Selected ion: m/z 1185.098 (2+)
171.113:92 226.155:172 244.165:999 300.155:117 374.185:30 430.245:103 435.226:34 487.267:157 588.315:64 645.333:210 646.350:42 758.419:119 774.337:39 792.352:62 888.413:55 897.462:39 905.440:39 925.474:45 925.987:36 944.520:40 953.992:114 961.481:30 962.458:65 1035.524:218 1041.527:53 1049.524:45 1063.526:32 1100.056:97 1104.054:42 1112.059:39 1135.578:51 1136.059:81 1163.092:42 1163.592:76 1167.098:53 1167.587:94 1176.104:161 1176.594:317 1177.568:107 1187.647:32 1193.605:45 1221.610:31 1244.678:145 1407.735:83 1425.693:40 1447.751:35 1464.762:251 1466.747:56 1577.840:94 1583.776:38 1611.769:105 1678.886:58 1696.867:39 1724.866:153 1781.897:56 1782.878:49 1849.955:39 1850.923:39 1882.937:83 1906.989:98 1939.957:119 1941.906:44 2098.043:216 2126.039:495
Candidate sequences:
* VAEYGGNTLGYGSRSVLGTGWPK	99%
Modified residues: none | Molecular formula: C106H161N29O33 | Explained intensity: 85% | Cleavages seen: 19 of 22 | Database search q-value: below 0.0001 | Protein: HECT domain E3 ubiquitin protein ligase 4 (Hectd4, E9Q2E4)
Identified fragments:
244.165 y2
430.245 y3
487.267 y4
588.315 y5
645.333 y6
758.419 y7
944.520 y9
1187.647 y11
1244.678 y12
1407.735 y13
1464.762 y14
1577.840 y15
1678.886 y16
1849.955 y18
925.474 y18^2
1906.989 y19
953.992 y19^2
1035.524 y20^2
1100.056 y21^2
1135.578 y22^2
171.113 b2
300.155 b3
792.352 b8
905.440 b9
962.458 b10
1425.693 b14
1611.769 b16
1724.866 b17
1781.897 b18
1882.937 b19
1939.957 b20
2126.039 b21
1063.526 b21^2
1112.059 b22^2
226.155 y2-H2O
1447.751 y14-NH3
774.337 b8-H2O
888.413 b9-NH3
961.481 b20-H2O^2
1583.776 a16
1696.867 a17
2098.043 a21
1176.104 p-H2O^2
1176.594 p-NH3^2
435.226 internal TLGY

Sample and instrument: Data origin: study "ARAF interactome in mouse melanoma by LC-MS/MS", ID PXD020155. The biological source of the sample is Mus musculus. Digestion of the proteins employed trypsin. Acquisition: HCD on Q Exactive HF-X.